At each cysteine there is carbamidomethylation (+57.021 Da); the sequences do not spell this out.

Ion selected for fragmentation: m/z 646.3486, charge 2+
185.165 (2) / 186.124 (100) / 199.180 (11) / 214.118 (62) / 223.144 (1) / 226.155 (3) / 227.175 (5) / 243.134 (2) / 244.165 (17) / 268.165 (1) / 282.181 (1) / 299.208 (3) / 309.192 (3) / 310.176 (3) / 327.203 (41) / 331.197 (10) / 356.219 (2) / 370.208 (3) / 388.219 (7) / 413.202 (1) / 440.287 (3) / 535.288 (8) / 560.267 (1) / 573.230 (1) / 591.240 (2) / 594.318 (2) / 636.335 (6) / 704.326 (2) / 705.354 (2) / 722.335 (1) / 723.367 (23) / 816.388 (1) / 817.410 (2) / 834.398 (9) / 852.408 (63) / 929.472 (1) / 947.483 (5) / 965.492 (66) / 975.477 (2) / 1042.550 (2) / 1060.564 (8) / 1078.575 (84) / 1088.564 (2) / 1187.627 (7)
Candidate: NVLIESTFGSPK (99%)
Monoisotopic mass: 1290.6820 Da
Bond coverage: 9 of 11
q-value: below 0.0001
Organism: Chaetomium thermophilum
Observed mass: 1290.683 Da
Order taken from the database: N1-V2, P11-K12
Ions assigned: 186.124 a(2), 1078.575 y(10), 965.492 y(9), 852.408 y(8), 214.118 b(2), 327.203 b(3), 723.367 y(7), 244.165 y(2), 199.180 internal-LI-CO, 331.197 y(3), 834.398 y(8)-H2O, 1060.564 y(10)-H2O, 535.288 y(5), 388.219 y(4), 636.335 y(6), 227.175 internal-LI, 947.483 y(9)-H2O, 440.287 b(4), 299.208 a(3), 310.176 b(3)-NH3, 226.155 y(2)-H2O, 370.208 y(4)-H2O, 309.192 b(3)-H2O, 356.219 internal-LIE, 243.134 internal-IE, 705.354 y(7)-H2O

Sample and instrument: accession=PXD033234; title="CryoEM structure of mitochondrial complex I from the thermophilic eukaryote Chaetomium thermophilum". The sample under study is from Thermochaetoides thermophila. Sample details: material: purified mitochondrial complex I. Digest: trypsin. Tandem mass spectra were obtained on Orbitrap Fusion Lumos by means of HCD fragmentation.